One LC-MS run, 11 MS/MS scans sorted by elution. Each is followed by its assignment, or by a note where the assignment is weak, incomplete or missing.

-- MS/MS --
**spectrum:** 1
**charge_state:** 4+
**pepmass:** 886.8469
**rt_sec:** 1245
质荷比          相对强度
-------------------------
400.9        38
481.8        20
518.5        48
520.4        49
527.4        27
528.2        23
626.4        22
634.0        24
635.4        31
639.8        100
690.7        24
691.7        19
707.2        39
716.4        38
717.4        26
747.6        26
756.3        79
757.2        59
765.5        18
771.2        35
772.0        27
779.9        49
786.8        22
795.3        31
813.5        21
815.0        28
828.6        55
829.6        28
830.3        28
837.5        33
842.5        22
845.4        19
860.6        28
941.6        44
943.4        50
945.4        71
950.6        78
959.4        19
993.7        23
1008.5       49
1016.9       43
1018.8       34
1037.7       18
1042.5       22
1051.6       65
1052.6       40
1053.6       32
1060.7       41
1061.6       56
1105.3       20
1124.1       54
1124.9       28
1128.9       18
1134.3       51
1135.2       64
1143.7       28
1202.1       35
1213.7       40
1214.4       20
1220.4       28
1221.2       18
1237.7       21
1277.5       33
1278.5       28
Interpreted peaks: 400.9 = y6^2, 527.4 = y8^2 or b4-H2O, 639.8 = b11^2, 837.5 = y13^2, 943.4 = y23^3, 959.4 = y15^2, 993.7 = b17^2, 1016.9 = y16^2, 1060.7 = y17^2, 1134.3 = y18^2, 1220.4 = y20^2
First choice: LRC(+57.02)N(+0.98)GDNDC(+57.02)GDFSDEDDC(+57.02)ESEPRPPC(+57.02)RDR
How sure: 0.45
Other possibilities: LRC(+57.02)NGDNDC(+57.02)GDFSDEDDC(+57.02)ESEPRPPC(+57.02)RDR with an M+1 precursor (0.35); LRC(+57.02)NGDN(+0.98)DC(+57.02)GDFSDEDDC(+57.02)ESEPRPPC(+57.02)RDR (0.05)
Protein: Complement component C9 (C9, P02748)

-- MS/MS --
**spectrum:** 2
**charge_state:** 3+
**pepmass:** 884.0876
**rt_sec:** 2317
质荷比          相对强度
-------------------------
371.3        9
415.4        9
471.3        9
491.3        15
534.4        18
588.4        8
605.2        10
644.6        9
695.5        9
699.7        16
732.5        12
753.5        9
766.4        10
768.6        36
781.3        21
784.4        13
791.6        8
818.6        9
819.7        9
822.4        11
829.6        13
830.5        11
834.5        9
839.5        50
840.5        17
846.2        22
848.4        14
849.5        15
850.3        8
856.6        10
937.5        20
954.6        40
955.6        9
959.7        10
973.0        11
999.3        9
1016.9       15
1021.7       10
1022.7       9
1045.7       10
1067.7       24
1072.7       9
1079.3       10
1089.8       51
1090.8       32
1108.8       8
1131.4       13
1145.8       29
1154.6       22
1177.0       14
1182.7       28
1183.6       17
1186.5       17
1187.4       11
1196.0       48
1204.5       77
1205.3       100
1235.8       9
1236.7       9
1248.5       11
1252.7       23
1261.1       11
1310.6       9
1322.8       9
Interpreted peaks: 471.3 = b4, 491.3 = y4, 534.4 = y9^2, 588.4 = y5-NH3, 699.7 = y12^2, 732.5 = b6, 768.6 = y6, 781.3 = y13^2, 822.4 = y7-NH3, 839.5 = y7, 840.5 = y7 isotope, 848.4 = b14^2, 937.5 = y8-NH3, 954.6 = y8, 955.6 = y8 isotope, 959.7 = y16^2, 1016.9 = y17^2, 1067.7 = y9, 1072.7 = b9-NH3, 1089.8 = b9 or y18^2, 1182.7 = y10, 1183.6 = y10 isotope, 1204.5 = y20^2, 1252.7 = b10, 1310.6 = y11
First choice: LKTQFNNNEYSQDLDAYNTKDK with an M+1 precursor
How sure: 0.80

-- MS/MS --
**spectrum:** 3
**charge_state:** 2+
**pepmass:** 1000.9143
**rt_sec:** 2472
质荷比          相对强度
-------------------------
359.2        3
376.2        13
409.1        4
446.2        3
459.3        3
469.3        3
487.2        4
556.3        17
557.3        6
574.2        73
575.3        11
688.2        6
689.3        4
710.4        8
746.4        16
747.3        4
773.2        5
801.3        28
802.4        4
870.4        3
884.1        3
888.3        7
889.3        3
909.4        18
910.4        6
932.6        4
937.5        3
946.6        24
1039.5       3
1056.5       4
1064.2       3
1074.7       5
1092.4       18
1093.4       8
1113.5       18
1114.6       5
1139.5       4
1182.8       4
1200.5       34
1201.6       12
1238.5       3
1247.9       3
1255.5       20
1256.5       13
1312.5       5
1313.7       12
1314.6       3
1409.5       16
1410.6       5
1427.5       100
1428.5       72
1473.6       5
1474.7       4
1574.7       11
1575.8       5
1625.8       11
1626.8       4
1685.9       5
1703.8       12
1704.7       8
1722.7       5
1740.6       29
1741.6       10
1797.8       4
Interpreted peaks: 359.2 = y4-NH3, 376.2 = y4, 409.1 = b3-H2O, 446.2 = y9-H2O^2, 459.3 = y5-H2O, 556.3 = y6-H2O, 574.2 = y6, 575.3 = y6 isotope, 688.2 = b5, 689.3 = y7, 746.4 = y8, 747.3 = y8 isotope, 773.2 = a6, 801.3 = b6, 802.4 = b6 isotope, 870.4 = b7-H2O, 888.3 = b7, 889.3 = b7 isotope, 909.4 = y9, 910.4 = y9 isotope, 932.6 = y17^2, 1039.5 = y10-NH3, 1056.5 = y10, 1092.4 = b9, 1093.4 = b9 isotope, 1113.5 = y11, 1114.6 = y11 isotope, 1200.5 = y12, 1201.6 = y12 isotope, 1238.5 = b10-NH3, 1255.5 = b10, 1256.5 = b10 isotope, 1312.5 = b11, 1313.7 = y13, 1314.6 = y13 isotope, 1409.5 = b12-H2O, 1410.6 = b12-H2O isotope, 1427.5 = b12, 1428.5 = b12 isotope, 1473.6 = y14, 1474.7 = y14 isotope, 1574.7 = y15, 1575.8 = y15 isotope, 1625.8 = b14, 1626.8 = b14 isotope, 1703.8 = y16, 1704.7 = y16 isotope, 1722.7 = b15-H2O, 1740.6 = b15, 1741.6 = b15 isotope, 1797.8 = b16
First choice: HC(+57.02)ETC(+57.02)ISGFYGDPTN(+0.98)GGK
How sure: 0.95
Chemical formula: C83H121N23O31S2
Share of listed intensity explained: 90%
Protein: Attractin (ATRN, O75882)

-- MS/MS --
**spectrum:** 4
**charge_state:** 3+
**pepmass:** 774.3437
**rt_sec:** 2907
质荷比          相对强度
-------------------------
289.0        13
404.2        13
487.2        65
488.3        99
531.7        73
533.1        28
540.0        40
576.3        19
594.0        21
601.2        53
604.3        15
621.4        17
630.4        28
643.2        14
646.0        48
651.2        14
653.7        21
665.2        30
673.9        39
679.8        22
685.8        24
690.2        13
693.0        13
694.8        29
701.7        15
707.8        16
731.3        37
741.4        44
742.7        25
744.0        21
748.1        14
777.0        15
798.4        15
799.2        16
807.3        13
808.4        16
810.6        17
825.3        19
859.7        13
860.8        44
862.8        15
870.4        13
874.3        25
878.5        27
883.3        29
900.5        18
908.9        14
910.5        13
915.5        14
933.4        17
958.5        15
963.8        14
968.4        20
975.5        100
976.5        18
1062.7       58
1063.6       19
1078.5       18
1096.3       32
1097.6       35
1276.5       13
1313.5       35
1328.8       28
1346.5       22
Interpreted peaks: -
First choice: unidentified

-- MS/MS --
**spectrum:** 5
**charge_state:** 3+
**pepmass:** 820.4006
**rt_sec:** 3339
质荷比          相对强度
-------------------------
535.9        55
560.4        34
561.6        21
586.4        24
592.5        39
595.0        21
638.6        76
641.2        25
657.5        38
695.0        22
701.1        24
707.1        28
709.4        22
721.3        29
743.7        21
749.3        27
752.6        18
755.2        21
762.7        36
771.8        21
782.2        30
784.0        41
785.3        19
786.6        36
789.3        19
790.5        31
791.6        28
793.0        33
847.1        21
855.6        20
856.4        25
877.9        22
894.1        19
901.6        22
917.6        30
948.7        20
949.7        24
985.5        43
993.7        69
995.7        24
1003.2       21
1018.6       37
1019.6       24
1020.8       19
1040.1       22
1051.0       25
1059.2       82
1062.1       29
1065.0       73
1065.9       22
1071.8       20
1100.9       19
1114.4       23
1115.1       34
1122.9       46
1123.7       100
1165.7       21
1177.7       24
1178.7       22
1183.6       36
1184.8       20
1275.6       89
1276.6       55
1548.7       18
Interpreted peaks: 535.9 = b9^2, 586.4 = y5, 592.5 = b10^2, 638.6 = y11^2, 641.2 = b11^2, 657.5 = y6, 695.0 = y12^2, 701.1 = b18^3, 786.6 = y7, 901.6 = b15^2, 917.6 = y8, 993.7 = y17^2, 1018.6 = y9, 1019.6 = y9 isotope, 1062.1 = y18^2, 1165.7 = b10-H2O, 1183.6 = b10, 1275.6 = y11, 1276.6 = y11 isotope, 1548.7 = y13
First choice: M(+15.99)STHARPIC(+57.02)LPC(+57.02)TMEANLALR with an M+1 precursor
How sure: 0.85
Chemical formula: C101H172N32O31S4
Share of listed intensity explained: 37%
Protein: Complement C2 (C2, P06681)

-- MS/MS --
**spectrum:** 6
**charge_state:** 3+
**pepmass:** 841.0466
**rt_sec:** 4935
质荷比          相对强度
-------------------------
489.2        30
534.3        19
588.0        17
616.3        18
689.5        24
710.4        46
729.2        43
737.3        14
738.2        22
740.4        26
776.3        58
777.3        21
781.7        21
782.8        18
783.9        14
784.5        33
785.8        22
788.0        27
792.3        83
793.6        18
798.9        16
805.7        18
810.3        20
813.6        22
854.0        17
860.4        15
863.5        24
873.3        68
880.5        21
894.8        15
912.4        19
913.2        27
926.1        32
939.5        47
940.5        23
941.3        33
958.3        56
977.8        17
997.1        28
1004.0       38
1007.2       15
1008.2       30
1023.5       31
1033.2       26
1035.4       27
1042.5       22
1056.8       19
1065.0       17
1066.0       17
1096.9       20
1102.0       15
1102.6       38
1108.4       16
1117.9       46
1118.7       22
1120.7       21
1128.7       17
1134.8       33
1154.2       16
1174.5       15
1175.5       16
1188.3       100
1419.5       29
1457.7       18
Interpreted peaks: -
First choice: none found

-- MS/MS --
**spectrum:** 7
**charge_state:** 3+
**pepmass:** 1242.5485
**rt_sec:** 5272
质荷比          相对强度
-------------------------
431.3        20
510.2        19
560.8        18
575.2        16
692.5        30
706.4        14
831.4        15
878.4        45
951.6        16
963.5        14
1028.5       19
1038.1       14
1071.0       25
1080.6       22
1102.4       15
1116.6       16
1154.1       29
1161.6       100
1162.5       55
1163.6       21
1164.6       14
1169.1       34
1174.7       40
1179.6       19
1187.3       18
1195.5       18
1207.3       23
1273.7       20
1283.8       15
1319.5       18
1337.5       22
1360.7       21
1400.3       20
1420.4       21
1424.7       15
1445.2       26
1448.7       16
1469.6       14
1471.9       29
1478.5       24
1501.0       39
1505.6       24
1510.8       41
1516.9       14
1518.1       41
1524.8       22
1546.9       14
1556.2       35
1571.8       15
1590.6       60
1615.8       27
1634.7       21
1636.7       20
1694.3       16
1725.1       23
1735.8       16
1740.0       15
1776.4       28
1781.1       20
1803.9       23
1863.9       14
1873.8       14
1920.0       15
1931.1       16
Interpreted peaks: -
First choice: no peptide assigned

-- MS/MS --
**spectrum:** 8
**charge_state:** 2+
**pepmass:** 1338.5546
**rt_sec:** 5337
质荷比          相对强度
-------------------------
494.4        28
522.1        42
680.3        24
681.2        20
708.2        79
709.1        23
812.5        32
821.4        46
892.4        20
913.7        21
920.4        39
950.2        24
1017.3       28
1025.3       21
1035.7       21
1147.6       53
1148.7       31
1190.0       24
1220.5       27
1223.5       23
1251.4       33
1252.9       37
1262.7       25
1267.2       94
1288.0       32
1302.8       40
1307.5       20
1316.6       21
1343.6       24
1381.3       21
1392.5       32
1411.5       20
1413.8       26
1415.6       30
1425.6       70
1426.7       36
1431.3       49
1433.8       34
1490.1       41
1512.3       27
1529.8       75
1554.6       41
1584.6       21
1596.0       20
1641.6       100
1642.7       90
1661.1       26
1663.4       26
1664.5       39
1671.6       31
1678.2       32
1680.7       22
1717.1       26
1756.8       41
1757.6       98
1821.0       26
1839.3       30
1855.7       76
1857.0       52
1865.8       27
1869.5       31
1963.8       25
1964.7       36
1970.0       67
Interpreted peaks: 522.1 = b5, 680.3 = a6, 708.2 = b6, 709.1 = b6 isotope, 812.5 = y6 or y13-H2O^2, 821.4 = y13^2 or b7, 892.4 = a8, 920.4 = b8, 1017.3 = b9-H2O, 1147.6 = y9, 1148.7 = y9 isotope, 1223.5 = a11, 1251.4 = b11, 1262.7 = y10, 1425.6 = y11, 1426.7 = y11 isotope, 1641.6 = y13, 1642.7 = y13 isotope, 1756.8 = y14, 1855.7 = y15, 1963.8 = b17, 1964.7 = b17 isotope
First choice: GN(-17.03)DDHWIVDTDYDTYAVQYSC(+57.02)R
How sure: 0.30

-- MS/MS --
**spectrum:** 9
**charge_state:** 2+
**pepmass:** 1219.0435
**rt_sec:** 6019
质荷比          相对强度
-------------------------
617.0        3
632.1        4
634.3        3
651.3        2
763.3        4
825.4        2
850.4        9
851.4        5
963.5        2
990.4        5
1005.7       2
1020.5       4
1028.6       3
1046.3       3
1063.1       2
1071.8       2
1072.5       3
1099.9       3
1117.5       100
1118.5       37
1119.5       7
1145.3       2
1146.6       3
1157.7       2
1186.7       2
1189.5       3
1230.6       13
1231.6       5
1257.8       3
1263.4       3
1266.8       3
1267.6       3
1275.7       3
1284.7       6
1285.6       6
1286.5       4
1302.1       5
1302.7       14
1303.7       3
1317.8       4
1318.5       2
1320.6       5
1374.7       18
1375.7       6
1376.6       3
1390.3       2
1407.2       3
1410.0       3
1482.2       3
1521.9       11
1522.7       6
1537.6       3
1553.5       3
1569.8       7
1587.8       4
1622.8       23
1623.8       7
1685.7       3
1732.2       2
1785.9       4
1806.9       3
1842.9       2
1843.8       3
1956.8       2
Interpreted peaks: 634.3 = b6-H2O, 763.3 = y6, 850.4 = y7, 851.4 = y7 isotope, 963.5 = y8, 1020.5 = y9, 1028.6 = y19^2, 1117.5 = y10, 1118.5 = y10 isotope, 1189.5 = b11-H2O, 1230.6 = y11, 1231.6 = y11 isotope, 1302.7 = b12-H2O, 1317.8 = y12, 1320.6 = b12, 1374.7 = y13, 1375.7 = y13 isotope, 1521.9 = y14, 1522.7 = y14 isotope, 1569.8 = b15-H2O, 1587.8 = b15, 1622.8 = y15, 1623.8 = y15 isotope, 1785.9 = y16, 1842.9 = y17, 1843.8 = y17 isotope, 1956.8 = y18
First choice: MYSVNGYTFGSLPGLSMC(+57.02)AED(-18.01)R
How sure: 0.70
Other possibilities: MYSVNGYTFGSLPGLSMC(+57.02)AE(-18.01)DR (0.15)
Same sequence; the site is what is uncertain.
Protein: Ceruloplasmin (CP, P00450)

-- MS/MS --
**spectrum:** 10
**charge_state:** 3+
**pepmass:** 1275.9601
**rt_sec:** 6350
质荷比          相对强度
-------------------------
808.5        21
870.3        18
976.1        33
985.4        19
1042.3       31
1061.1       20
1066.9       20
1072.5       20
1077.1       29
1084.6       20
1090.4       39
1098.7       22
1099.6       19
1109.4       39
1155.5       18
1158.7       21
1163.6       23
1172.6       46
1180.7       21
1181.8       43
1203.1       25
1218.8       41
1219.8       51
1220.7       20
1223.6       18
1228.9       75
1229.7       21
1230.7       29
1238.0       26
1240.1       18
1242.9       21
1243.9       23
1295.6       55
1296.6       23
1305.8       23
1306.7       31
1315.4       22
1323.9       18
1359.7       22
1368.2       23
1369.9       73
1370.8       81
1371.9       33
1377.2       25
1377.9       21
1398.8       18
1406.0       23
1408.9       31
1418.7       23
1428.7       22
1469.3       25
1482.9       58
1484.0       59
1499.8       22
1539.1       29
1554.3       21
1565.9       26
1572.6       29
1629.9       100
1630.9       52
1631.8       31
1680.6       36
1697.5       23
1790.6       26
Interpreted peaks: 870.3 = b15^2, 976.1 = b17-H2O^2, 1042.3 = b18^2, 1072.5 = y10, 1098.7 = b19^2, 1109.4 = b9, 1180.7 = b10, 1203.1 = y32^3, 1219.8 = b21-H2O^2, 1228.9 = b21^2, 1295.6 = b11, 1296.6 = b11 isotope, 1368.2 = b24-H2O^2, 1369.9 = y13, 1377.2 = b24^2, 1482.9 = y14, 1484.0 = y27^2, 1629.9 = y15, 1630.9 = y15 isotope, 1680.6 = b30^2
First choice: FATTFYQHLADSKNDNDNIFLSPLSISTAFAM(+15.99)TK with an M+1 precursor
How sure: 0.60
Other possibilities: FATTFYQHLADSKNDN(+0.98)DNIFLSPLSISTAFAM(+15.99)TK (0.15); FATTFYQHLADSKNDNDN(+0.98)IFLSPLSISTAFAM(+15.99)TK (0.10)

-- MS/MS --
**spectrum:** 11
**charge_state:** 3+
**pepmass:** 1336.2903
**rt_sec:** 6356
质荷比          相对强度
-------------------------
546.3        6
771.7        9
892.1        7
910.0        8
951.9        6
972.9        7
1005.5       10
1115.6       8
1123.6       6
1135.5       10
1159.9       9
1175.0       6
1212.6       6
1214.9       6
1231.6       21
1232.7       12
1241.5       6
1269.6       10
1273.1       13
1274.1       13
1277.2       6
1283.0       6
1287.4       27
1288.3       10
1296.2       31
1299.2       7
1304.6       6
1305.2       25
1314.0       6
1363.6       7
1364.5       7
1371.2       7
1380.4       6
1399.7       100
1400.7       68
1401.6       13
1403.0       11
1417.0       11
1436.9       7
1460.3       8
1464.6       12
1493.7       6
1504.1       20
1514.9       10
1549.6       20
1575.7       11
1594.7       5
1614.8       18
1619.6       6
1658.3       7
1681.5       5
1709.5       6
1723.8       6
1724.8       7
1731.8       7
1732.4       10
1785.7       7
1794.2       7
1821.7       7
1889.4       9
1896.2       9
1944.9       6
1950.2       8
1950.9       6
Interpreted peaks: 771.7 = y7, 972.9 = y18^2, 1005.5 = y9, 1212.6 = a11, 1231.6 = y11, 1232.7 = y11 isotope, 1304.6 = b24^2, 1399.7 = y13, 1400.7 = y13 isotope, 1575.7 = b29^2, 1594.7 = b15, 1614.8 = y30^2, 1658.3 = b31-H2O^2, 1723.8 = b16, 1724.8 = y16-H2O, 1731.8 = b32^2, 1821.7 = y34^2, 1944.9 = y18, 1950.2 = b18
First choice: LHDNQNGW(+15.99)SGDSAPVELILSDETLPAPEFSPEPESGR
How sure: 0.35

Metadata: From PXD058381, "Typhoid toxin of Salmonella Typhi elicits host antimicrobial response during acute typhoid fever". Organism: Homo sapiens. Recorded for this sample: material: blood plasma, immunodepleted of 14 abundant proteins. The protein sample was treated with trypsin for digestion. Note that the data were acquired on LTQ Orbitrap Elite with CID fragmentation. The fragment scans are low resolution (about ±0.5 m/z).